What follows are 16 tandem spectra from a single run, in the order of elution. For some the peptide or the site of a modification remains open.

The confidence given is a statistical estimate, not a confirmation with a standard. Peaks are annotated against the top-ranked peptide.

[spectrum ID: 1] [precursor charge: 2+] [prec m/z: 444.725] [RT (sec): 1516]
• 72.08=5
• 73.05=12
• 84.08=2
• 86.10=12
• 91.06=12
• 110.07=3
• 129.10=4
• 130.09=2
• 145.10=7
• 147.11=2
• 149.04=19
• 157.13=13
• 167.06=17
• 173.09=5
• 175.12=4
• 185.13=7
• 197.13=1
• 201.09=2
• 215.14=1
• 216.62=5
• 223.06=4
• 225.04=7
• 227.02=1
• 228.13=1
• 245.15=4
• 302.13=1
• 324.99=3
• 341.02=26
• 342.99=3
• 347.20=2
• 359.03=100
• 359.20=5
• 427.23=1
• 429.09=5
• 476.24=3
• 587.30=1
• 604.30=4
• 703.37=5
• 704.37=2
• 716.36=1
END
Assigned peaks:
  175.12 y1
  359.20 y3
  716.36 y6
  173.09 b2
  302.13 b3
  145.10 a2
  86.10 imm L/I
What it could be: {"TAELDPSR": 0.90}
Intensity explained: 12%
Neutral mass: 887.435 Da

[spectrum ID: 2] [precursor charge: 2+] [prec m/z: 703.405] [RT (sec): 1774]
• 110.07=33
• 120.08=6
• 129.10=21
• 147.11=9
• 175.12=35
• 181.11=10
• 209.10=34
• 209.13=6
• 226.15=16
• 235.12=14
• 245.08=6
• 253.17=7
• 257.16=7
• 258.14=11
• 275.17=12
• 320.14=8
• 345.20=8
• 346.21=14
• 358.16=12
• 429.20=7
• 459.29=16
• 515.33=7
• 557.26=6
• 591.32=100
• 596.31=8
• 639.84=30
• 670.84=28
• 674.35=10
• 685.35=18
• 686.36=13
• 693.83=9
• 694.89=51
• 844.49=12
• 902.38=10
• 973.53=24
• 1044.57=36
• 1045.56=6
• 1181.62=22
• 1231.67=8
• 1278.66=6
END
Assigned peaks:
  175.12 y1
  1231.67 b10
  253.17 b2-NH3
  694.89 precursor-NH3^2
  110.07 imm H
What it could be: {"LRQENLQLVHR": 0.60}
Neutral mass: 1404.795 Da
Further peaks fit a co-eluting peptide: KPHAESLELQVR, 2+, precursor 703.89. Ions: b2 226.15, y4 515.33, y7 844.49, y8 973.53, y9 1044.57, y10 1181.62

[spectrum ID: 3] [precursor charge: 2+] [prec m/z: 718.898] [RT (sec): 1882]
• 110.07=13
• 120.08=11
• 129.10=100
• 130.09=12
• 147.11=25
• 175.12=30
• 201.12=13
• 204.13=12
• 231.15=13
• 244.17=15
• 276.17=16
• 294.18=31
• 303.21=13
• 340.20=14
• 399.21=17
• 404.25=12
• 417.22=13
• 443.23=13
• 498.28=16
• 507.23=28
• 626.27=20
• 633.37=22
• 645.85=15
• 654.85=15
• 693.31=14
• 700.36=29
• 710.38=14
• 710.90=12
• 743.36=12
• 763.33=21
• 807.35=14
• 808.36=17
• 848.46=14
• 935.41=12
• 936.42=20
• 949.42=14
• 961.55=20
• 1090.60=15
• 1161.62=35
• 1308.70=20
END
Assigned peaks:
  147.11 y1
  294.18 y2
  633.37 y5
  848.46 y7
  961.55 y8
  1090.60 y9
  1161.62 y10
  1308.70 y11
  654.85 y11^2
  276.17 b2
  645.85 b11^2
  129.10 y1-H2O
  130.09 y1-NH3
  710.38 precursor-NH3^2
  340.20 int(PNK)
  120.08 imm F
What it could be: {"KFAELQSPNKFK": 0.99}
Intensity explained: 49%
Neutral mass: 1435.781 Da
Further peaks fit a co-eluting peptide: LSNNAQNWGM[Oxidation]QR, 2+, precursor 717.83. Ions: y1 175.12, b2 201.12, y4 507.23, y5 693.31, y6 807.35, y7 935.41

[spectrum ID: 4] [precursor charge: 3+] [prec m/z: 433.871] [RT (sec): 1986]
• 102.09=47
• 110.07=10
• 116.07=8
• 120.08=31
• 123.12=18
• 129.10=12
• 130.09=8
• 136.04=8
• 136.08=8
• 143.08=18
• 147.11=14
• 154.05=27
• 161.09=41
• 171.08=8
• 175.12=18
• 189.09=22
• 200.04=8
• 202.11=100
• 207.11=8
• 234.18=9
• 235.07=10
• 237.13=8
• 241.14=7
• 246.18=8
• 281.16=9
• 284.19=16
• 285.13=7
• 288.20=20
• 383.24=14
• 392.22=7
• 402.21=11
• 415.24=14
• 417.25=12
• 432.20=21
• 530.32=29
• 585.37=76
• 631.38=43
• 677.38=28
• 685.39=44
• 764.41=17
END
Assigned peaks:
  175.12 y1
  120.08 imm F
  136.08 imm Y
What it could be: {"ADRFVEEYDR": 0.60}
Neutral mass: 1298.591 Da

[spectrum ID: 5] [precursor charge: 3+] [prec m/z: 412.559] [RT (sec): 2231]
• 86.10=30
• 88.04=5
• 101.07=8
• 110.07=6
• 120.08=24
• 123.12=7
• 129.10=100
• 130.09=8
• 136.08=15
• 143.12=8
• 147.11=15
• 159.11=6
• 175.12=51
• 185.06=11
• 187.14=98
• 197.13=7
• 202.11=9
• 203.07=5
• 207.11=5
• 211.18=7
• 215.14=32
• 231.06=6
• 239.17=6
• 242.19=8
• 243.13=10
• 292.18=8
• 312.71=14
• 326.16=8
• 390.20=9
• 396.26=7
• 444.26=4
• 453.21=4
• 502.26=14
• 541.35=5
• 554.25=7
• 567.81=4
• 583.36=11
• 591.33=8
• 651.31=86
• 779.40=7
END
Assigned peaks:
  175.12 y1
  453.21 y3
  554.25 y4
  651.31 y5
  326.16 y5^2
  779.40 y6
  390.20 y6^2
  567.81 y9^2
  215.14 b2
  502.26 y8-H2O^2
  197.13 b2-H2O
  187.14 a2
  242.19 int(LK)
  243.13 int(LE)
  86.10 imm L/I
  88.04 imm D
  136.08 imm Y
What it could be: {"TLELKPTYDR": 0.99}
Intensity explained: 58%
Neutral mass: 1234.655 Da

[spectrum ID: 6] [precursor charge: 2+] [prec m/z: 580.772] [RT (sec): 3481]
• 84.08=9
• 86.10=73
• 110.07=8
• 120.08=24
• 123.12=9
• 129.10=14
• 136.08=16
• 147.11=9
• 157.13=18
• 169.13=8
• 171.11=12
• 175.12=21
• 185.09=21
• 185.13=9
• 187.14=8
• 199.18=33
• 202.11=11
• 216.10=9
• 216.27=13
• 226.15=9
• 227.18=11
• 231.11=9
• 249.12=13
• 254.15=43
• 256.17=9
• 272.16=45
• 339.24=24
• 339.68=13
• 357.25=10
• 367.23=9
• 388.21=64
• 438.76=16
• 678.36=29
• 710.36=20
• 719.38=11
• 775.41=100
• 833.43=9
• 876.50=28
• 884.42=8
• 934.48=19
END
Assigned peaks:
  175.12 y1
  710.36 y5
  884.42 y7
  249.12 a2
  120.08 imm F
  136.08 imm Y
What it could be: {"EFSSPFQYR": 0.90}
Intensity explained: 12%
Neutral mass: 1159.529 Da

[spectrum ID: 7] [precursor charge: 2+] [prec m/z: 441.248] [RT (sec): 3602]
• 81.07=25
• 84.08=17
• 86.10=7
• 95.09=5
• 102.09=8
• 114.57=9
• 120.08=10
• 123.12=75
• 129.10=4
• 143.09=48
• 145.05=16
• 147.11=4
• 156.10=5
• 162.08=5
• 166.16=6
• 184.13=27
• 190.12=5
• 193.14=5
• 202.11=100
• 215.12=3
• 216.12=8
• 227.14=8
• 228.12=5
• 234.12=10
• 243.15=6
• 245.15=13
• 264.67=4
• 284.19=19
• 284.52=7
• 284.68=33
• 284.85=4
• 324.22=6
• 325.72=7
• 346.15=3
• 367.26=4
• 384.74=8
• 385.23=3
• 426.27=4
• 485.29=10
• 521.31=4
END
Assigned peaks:
  147.11 y1
  521.31 y4
  129.10 y1-H2O
  234.12 a2
  84.08 imm K-NH3
  86.10 imm L/I
  120.08 imm F
What it could be: {"NFVINFK": 0.90}
Intensity explained: 10%
Neutral mass: 880.481 Da

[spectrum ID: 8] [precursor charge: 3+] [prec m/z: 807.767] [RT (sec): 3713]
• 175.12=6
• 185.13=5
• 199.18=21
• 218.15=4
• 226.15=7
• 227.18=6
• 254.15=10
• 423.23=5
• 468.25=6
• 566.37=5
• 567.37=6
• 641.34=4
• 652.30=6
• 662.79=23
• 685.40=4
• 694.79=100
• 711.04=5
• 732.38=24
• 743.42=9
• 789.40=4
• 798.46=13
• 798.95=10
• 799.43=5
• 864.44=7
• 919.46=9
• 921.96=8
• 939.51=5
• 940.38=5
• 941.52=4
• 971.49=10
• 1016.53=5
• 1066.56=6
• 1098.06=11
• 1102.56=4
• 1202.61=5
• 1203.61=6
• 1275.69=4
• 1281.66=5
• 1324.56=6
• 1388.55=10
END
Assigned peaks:
  919.46 y8
  1281.66 y11
  641.34 y11^2
  864.44 y15^2
  921.96 y16^2
  971.49 y17^2
  1098.06 y20^2
  732.38 y20^3
  227.18 b2
  743.42 b14-NH3^2
  199.18 a2
  254.15 int(PGV)
  468.25 int(PQEL)
What it could be: {"IIPGVVDGEFLPKHPQELM[Oxidation]ASK": 0.90}
Intensity explained: 32%
Neutral mass: 2420.279 Da

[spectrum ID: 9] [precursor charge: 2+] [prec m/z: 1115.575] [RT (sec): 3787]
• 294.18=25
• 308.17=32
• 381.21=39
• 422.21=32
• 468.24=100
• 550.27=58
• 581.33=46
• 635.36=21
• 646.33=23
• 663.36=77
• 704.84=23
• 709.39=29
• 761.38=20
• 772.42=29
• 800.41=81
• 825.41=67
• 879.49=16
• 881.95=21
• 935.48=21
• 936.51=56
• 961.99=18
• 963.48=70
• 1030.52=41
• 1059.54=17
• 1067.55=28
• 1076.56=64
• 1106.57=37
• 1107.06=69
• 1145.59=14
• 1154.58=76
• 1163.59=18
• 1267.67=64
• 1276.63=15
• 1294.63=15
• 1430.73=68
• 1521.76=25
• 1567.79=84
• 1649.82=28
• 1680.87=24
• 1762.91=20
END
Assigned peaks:
  294.18 y2
  381.21 y3
  468.24 y4
  581.33 y5
  709.39 y6
  879.49 y8
  936.51 y9
  1067.55 y10
  1154.58 y11
  1267.67 y12
  1430.73 y13
  1567.79 y14
  1680.87 y15
  961.99 y17^2
  1030.52 y18^2
  308.17 b3
  422.21 b4
  550.27 b5
  663.36 b6
  800.41 b7
  963.48 b8
  1076.56 b9
  1163.59 b10
  1294.63 b11
  704.84 b13^2
  1521.76 b14
  761.38 b14^2
  1649.82 b15
  825.41 b15^2
  1762.91 b16
  881.95 b16^2
  646.33 b6-NH3
  1059.54 b9-NH3
  1145.59 b10-H2O
  1276.63 b11-H2O
  635.36 a6
  772.42 a7
  935.48 a8
  1106.57 precursor-H2O^2
  1107.06 precursor-NH3^2
What it could be: {"LGHNQLHYLSMGGLQISSFK": 0.99}
Intensity explained: 100%
Neutral mass: 2229.135 Da

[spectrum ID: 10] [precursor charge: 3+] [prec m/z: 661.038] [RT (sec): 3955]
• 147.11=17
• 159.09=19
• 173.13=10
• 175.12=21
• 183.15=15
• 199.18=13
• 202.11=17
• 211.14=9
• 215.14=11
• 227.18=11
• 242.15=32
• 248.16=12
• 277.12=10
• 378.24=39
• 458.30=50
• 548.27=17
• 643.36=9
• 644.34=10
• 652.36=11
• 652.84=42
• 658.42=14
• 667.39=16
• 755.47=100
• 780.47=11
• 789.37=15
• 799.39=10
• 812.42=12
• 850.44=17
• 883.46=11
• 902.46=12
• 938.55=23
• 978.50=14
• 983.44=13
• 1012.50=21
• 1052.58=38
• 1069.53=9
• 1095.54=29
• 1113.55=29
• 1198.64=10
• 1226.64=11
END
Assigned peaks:
  147.11 y1
  248.16 y2
  458.30 y4
  658.42 y6
  755.47 y7
  378.24 y7^2
  812.42 b7
  883.46 b8
  1012.50 b9
  1113.55 b10
  1226.64 b11
  1095.54 b10-H2O
  548.27 b10-H2O^2
  1198.64 a11
  183.15 int(LP-CO)
  211.14 int(LP)
  215.14 int(TL)
  242.15 int(QI)
What it could be: {"VDQIRAEAETLPSLPITK": 0.99}
Intensity explained: 56%
Neutral mass: 1980.092 Da

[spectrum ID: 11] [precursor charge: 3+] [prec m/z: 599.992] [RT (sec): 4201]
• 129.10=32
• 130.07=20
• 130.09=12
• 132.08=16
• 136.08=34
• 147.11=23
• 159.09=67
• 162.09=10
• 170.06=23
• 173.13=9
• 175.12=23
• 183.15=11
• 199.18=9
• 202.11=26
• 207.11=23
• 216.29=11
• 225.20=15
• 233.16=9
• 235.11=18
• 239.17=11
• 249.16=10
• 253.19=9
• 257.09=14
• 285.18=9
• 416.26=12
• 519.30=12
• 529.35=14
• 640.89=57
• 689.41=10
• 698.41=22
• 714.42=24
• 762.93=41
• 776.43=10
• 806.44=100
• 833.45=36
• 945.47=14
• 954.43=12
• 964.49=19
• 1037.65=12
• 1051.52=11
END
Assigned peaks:
  175.12 y1
  416.26 y3
  529.35 y4
  714.42 y6
  1037.65 y9
  640.89 y11^2
  698.41 y12^2
  762.93 y13^2
  806.44 y14^2
  689.41 y12-H2O^2
  954.43 b8-NH3
  159.09 imm W
What it could be: {"WSEDSRPLLGQLLQR": 0.99}
Intensity explained: 46%
Neutral mass: 1796.954 Da
Further peaks fit a co-eluting peptide: FSMGSAVAGMLK, 2+, precursor 599.80. Ions: y1 147.11, b2 235.11, y5 519.30, y8 776.43, y9 833.45, y10 964.49, y11 1051.52

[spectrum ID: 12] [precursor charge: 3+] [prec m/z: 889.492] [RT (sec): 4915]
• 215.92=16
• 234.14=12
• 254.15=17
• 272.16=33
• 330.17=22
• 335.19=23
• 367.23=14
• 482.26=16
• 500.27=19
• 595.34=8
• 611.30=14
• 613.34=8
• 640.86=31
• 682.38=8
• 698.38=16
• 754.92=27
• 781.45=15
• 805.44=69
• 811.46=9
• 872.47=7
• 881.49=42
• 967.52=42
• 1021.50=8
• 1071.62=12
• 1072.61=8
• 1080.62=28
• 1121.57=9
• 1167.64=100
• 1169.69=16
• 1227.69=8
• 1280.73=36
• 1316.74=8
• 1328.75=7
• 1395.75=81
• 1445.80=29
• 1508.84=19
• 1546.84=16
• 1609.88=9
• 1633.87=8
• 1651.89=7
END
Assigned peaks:
  811.46 y6
  1071.62 y8
  1227.69 y10
  1328.75 y11
What it could be: {"KIAIFGGTHGNELTGVFLVTHWLR": 0.60}
Neutral mass: 2665.454 Da

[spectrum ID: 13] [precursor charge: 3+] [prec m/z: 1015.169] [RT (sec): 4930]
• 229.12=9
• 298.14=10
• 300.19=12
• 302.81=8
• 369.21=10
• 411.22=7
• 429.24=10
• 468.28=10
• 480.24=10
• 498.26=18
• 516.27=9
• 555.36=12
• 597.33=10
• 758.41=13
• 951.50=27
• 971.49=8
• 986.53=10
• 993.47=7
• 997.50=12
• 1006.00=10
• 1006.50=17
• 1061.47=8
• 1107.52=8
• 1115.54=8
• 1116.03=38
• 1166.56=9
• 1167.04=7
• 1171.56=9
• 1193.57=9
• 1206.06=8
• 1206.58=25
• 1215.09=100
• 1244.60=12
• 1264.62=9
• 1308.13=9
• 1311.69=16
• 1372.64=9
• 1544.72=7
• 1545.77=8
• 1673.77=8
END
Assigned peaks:
  758.41 y5
  986.53 y7
  1244.60 y9
  1673.77 y13
  1116.03 y18^2
  1166.56 y19^2
  1215.09 y20^2
  1264.62 y21^2
  1308.13 y22^2
  1372.64 y23^2
  300.19 b3
  429.24 b4
  516.27 b5
  997.50 b10
  1107.52 y18-NH3^2
  1206.06 y20-H2O^2
  1206.58 y20-NH3^2
  411.22 b4-H2O
  498.26 b5-H2O
  597.33 b6-H2O
  229.12 int(VE)
What it could be: {"SLVESVPTPSMNKESNVEEEVWHFLR": 0.90}
Intensity explained: 63%
Neutral mass: 3042.485 Da

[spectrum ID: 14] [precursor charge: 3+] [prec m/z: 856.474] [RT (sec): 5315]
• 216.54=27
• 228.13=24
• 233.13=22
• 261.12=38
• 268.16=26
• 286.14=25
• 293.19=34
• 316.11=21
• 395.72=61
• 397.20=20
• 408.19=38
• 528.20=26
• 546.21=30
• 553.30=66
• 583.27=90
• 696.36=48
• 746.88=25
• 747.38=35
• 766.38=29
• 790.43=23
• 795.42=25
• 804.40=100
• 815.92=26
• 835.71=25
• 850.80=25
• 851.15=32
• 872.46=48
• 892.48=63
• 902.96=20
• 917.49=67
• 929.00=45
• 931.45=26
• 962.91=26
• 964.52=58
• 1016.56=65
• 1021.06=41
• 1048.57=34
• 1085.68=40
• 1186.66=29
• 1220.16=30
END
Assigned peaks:
  790.43 y7
  395.72 y7^2
  766.38 y15^2
  815.92 y16^2
  872.46 y17^2
  929.00 y18^2
  964.52 y19^2
  1021.06 y20^2
  1220.16 y25^2
  850.80 precursor-NH3^3
What it could be: {"KGGGNLLAIIVGGAQEALDARPGAYR": 0.90}
Intensity explained: 25%
Neutral mass: 2566.400 Da

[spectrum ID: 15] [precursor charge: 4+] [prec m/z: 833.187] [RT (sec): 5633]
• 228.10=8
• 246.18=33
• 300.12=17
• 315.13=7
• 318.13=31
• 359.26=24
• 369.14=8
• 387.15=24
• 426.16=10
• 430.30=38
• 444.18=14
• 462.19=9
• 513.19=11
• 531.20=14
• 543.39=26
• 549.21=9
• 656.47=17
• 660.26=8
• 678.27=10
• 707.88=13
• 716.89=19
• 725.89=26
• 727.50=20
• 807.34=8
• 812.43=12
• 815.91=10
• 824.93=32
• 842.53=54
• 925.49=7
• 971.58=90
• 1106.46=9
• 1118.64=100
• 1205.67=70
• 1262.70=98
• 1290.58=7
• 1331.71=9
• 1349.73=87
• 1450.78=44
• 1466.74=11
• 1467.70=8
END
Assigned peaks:
  1466.74 y12
  812.43 b7
  925.49 b8
What it could be: {"GRDLEQILTQYTAFVKPAFEEFC[Carbamidomethyl]LPTKK": 0.60}
Neutral mass: 3328.719 Da
Further peaks fit a co-eluting peptide: SETSGSFEDALLAIVK, 2+, precursor 833.93. Ions: y2 246.18, b3 318.13, y3 359.26, y4 430.30, y5 543.39, b6 549.21, y6 656.47, y7 727.50, y8 842.53, y9 971.58, y10 1118.64, y11 1205.67, y12 1262.70, y13 1349.73, y14 1450.78

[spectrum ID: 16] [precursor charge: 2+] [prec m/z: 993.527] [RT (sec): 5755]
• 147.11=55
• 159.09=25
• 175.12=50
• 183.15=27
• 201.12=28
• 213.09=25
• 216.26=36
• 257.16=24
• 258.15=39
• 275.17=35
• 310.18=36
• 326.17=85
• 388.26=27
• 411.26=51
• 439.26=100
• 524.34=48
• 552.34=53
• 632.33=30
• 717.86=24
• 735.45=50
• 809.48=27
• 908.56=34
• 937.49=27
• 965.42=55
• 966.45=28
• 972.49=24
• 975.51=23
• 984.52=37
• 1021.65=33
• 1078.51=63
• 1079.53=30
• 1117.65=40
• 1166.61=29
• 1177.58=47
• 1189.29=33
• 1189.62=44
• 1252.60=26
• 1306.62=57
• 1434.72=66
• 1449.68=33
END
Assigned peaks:
  147.11 y1
  275.17 y2
  388.26 y3
  632.33 y5
  965.42 y8
  1078.51 y9
  1177.58 y10
  1306.62 y11
  1434.72 y12
  717.86 y12^2
  326.17 b3
  439.26 b4
  552.34 b5
  809.48 b7
  908.56 b8
  257.16 y2-H2O
  258.15 y2-NH3
  183.15 a2
  411.26 a4
  524.34 a5
  984.52 precursor-H2O^2
  201.12 int(LS)
  213.09 int(PD)
What it could be: {"LPDLIKEVLSMDDEIQK": 0.99}
Intensity explained: 65%
Neutral mass: 1985.039 Da

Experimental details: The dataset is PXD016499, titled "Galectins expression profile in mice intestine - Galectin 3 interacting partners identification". Species sampled: Mus musculus. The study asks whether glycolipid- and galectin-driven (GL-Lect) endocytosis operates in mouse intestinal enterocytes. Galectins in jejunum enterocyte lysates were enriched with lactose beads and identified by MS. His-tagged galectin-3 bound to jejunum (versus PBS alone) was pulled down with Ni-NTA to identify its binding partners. Sample conditions: strain: C57BL/6; material: jejunum enterocytes. Enzymatic digestion was performed using trypsin. Fragmentation by HCD.